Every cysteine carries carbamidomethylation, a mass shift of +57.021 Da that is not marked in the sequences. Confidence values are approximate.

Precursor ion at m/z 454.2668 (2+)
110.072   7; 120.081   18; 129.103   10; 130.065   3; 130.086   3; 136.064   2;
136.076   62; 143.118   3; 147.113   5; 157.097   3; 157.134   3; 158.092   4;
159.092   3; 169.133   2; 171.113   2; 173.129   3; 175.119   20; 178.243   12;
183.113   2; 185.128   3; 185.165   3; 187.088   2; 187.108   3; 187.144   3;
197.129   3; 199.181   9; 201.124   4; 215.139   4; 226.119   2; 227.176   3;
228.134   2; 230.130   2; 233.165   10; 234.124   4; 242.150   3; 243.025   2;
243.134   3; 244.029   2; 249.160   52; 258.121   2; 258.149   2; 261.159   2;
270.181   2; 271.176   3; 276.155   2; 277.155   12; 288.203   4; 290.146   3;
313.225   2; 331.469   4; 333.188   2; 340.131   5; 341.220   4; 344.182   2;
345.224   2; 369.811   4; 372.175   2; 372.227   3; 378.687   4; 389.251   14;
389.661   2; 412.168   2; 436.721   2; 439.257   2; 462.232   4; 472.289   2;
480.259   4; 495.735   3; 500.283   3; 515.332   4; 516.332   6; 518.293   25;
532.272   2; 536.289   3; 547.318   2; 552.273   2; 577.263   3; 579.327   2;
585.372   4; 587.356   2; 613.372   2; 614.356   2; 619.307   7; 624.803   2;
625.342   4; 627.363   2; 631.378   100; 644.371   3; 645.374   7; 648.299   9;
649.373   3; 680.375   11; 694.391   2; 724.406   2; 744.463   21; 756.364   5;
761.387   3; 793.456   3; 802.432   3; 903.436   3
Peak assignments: 175.119: y1 +R, 288.203: y2 +L, 389.251: y3 +T, 518.293: y4 +E, 631.378: y5 +L, 744.463: y6 +L, 277.155: b2 +YL, 158.092: y1-NH3, 271.176: y2-NH3, 500.283: y4-H2O, 613.372: y5-H2O, 614.356: y5-NH3, 372.227: b3-H2O, 249.160: a2, 187.144: internal TL-CO, 197.129: internal TL-H2O, 199.181: internal LL-CO, 215.139: internal TL, 227.176: internal LL, 243.134: internal LE, 344.182: internal LET, 136.076: immonium Y
Shortlist:
* YLLETLR (50%)
* YILETLR (50%)
Leucine and isoleucine cannot be told apart here.
Probably mixed in: FLADWEK (2+, m/z 454.73): 147.113: y1, 261.159: b2, 276.155: y2, 462.232: y3, 577.263: y4, 648.299: y5, 761.387: y6

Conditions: Derived from Moorella thermoacetica ATCC 39073. Sample conditions: strain: ATCC 39073. Digest: trypsin. Tandem mass spectra were obtained on Orbitrap Fusion Lumos by means of HCD fragmentation.